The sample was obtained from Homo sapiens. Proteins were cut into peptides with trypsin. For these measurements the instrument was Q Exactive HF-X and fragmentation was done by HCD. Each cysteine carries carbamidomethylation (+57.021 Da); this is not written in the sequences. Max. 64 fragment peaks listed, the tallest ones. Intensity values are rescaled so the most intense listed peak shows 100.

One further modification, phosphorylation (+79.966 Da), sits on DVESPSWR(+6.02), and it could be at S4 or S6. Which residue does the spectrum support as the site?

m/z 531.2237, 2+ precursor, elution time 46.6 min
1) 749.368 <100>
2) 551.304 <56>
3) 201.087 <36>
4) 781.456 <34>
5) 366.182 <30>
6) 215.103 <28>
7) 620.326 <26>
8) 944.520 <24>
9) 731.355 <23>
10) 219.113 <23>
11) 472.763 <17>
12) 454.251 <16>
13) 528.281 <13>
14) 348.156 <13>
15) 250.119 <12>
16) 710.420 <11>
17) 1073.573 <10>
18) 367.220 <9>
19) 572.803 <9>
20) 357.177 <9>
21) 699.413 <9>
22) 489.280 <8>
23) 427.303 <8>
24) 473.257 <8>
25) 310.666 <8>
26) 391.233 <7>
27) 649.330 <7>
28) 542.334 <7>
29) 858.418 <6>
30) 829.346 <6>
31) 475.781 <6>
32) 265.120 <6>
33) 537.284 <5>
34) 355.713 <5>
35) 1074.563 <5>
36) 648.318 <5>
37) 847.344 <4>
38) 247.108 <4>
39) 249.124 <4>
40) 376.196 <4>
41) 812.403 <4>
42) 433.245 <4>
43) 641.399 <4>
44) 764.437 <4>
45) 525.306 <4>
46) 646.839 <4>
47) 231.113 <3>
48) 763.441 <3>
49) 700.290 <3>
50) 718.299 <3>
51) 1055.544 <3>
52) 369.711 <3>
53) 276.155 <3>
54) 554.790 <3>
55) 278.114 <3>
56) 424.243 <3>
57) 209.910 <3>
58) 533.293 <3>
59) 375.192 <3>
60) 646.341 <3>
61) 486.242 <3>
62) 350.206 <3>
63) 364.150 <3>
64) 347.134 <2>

y4++ at 276.155, y3 at 454.251 and y4 at 551.304 will fit S4 but will not fit S6. With the modification at S4, the peptide reads DVES(+79.97)PSWR(+6.02).

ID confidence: 99%
Peak assignments: 215.103 = b2, 276.155 = y4++, 310.666 = y5-H3PO4++, 367.220 = y2, 375.192 = y6-H3PO4++, 454.251 = y3, 533.293 = y4-H2O, 551.304 = y4, 620.326 = y5-H3PO4, 700.290 = y5-H2O, 718.299 = y5, 749.368 = y6-H3PO4, 847.344 = y6